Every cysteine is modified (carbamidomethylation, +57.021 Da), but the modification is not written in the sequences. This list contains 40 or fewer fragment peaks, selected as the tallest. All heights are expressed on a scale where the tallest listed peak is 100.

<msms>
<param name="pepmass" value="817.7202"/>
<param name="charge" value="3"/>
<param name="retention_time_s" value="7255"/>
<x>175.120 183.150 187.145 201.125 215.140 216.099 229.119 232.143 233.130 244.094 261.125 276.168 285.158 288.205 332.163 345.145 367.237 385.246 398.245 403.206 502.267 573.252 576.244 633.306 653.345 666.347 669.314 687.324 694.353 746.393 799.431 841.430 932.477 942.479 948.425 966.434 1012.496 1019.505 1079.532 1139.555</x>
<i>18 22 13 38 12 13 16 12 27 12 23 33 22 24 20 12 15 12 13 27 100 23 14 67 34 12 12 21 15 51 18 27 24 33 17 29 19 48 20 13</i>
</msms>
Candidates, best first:
- DITNEIELNM[+15.9949]GWSWLMPETR [90%]
Theoretical neutral mass: 2450.1246 Da; Precursor mass error: +5.8 ppm; Share of listed intensity explained: 50%; Bond coverage: 9 of 19; Organism: Ixodes scapularis; Measured neutral mass: 2450.139 Da
Fragment matches:
175.120 y1
187.145 int IT-28
201.125 a2
215.140 int IT
216.099 int TN
229.119 b2
244.094 int NE
276.168 y2
345.145 int TNE
502.267 y4
573.252 b5
633.306 y5
669.314 b6-17
746.393 y6
932.477 y7
1019.505 y8

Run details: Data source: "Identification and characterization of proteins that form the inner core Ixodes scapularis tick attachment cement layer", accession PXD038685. Organisms in this study: Ixodes scapularis and Oryctolagus cuniculus. Protease for the digest: trypsin. The experiment used Q Exactive HF as its mass spectrometer.